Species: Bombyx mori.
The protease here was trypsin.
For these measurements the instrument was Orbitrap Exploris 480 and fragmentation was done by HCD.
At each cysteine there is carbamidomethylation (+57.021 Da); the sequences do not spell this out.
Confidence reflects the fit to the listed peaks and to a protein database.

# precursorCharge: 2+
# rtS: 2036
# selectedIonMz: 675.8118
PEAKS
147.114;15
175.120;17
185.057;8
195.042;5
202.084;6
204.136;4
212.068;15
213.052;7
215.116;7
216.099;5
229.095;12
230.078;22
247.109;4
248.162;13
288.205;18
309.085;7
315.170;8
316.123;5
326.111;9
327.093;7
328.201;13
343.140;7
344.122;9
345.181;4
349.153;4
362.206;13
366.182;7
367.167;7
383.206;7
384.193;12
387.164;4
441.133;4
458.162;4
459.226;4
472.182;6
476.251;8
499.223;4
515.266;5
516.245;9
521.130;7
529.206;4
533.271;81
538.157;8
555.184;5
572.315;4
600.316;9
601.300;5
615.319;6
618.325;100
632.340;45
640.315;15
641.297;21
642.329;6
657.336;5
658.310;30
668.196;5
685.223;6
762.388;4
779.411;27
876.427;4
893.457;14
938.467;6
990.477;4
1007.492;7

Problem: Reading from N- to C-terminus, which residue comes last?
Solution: K = lysine.

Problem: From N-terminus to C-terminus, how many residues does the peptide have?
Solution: 12 residues.

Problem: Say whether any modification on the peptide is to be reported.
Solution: None to report.

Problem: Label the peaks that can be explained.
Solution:
y5+	533.27
y6+	632.34
y7+	779.41
b2+	230.08
b2-H2O+	212.07
y1+	147.11
y8+	893.46
y2+	248.16
y3+	362.21
int(NN)	229.10
y5-NH3+	516.25
b3+	344.12
b3-H2O+	326.11
y4+	476.25
b3-NH3+	327.09
b2-NH3+	213.05
y9+	1007.49
int(NNN)	343.14
a2+	202.08
y6-NH3+	615.32
b5-NH3+	555.18
y5-H2O+	515.27
a3+	316.12
int(NT)	216.10
int(GNNT)	387.16
y7-NH3+	762.39
y3-NH3+	345.18
y8-NH3+	876.43
y4-NH3+	459.23
y9-NH3+	990.48
b4+	458.16

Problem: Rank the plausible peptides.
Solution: DNNNNFVGNNTK
Confidence in the match: very high

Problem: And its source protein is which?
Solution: Poor Imd response upon knock-in (A0A8R1WIM9), residues 29 to 40.

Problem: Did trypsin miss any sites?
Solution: Missed cleavages: none.

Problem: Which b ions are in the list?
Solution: b2, b3 and b4.